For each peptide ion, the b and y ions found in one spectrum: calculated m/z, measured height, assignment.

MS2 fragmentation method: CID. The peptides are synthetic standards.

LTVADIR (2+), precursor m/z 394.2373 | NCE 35
215.1390 39 b(2)
287.1714 8 y(5)^2+
288.2030 25 y(2)
314.2074 2 b(3)
337.6952 2 y(6)^2+
385.2445 57 b(4)
403.2299 7 y(3)
474.2671 30 y(4)
500.2715 13 b(5)
573.3355 100 y(5)
674.3832 7 y(6)

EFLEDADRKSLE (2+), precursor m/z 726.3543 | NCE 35
261.1445 10 y(2)
277.1183 18 b(2)
348.1765 5 y(3)
374.2034 8 y(6)^2+
390.2024 10 b(3)
409.7220 8 y(7)^2+
467.2354 13 y(8)^2+
476.2715 10 y(4)
519.2449 8 b(4)
531.7567 21 y(9)^2+
552.7697 8 b(9)^2+
588.2988 49 y(10)^2+
596.2856 51 b(10)^2+
632.3726 100 y(5)
634.2719 23 b(5)
652.8277 59 b(11)^2+
661.8329 44 y(11)^2+
705.3090 8 b(6)
747.3995 23 y(6)
818.4366 59 y(7)
820.3359 21 b(7)
933.4636 56 y(8)
976.4371 18 b(8)
1062.5062 38 y(9)
1104.5320 31 b(9)
1175.5902 26 y(10)
1191.5641 5 b(10)

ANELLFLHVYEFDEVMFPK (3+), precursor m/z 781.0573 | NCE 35
244.1656 13 y(2)
261.6409 3 y(4)^2+
315.1299 5 b(3)
375.6964 3 y(6)^2+
391.2340 41 y(3)
428.2140 11 b(4)
469.7584 3 b(8)^2+
506.7440 15 y(8)^2+
519.2925 5 b(9)^2+
522.2745 31 y(4)
541.2980 15 b(5)
571.2653 3 y(9)^2+
600.8242 16 b(10)^2+
621.3429 21 y(5)
652.7970 9 y(10)^2+
665.3455 65 b(11)^2+
688.3665 9 b(6)
702.3312 9 y(11)^2+
738.8797 24 b(12)^2+
750.3855 36 y(6)
770.8607 19 y(12)^2+
796.3932 8 b(13)^2+
801.4505 5 b(7)
827.4027 24 y(13)^2+
860.9145 37 b(14)^2+
865.4124 39 y(7)
900.9369 85 y(14)^2+
910.4487 64 b(15)^2+
938.5094 12 b(8)
957.4789 89 y(15)^2+
975.9689 100 b(16)^2+
1012.4808 73 y(8)
1014.0210 59 y(16)^2+
1037.5779 28 b(9)
1049.5032 81 b(17)^2+
1078.5422 64 y(17)^2+
1135.5637 4 y(18)^2+
1141.5234 63 y(9)
1200.6411 9 b(10)
1304.5868 11 y(10)
1329.6837 12 b(11)
1476.7522 3 b(12)

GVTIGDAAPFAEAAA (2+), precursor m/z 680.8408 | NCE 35
258.1448 10 b(3)
361.1718 10 y(4)
371.2289 15 b(4)
428.2504 10 b(5)
432.2089 15 y(5)
543.2773 25 b(6)
579.2773 20 y(6)
614.3144 95 b(7)
685.3515 35 b(8)
747.3672 100 y(8)
782.4043 10 b(9)
818.4043 25 y(9)
929.4727 20 b(10)
933.4312 10 y(10)
990.4527 40 y(11)
1000.5098 25 b(11)
1103.5367 15 y(12)
1129.5524 30 b(12)
1200.5895 40 b(13)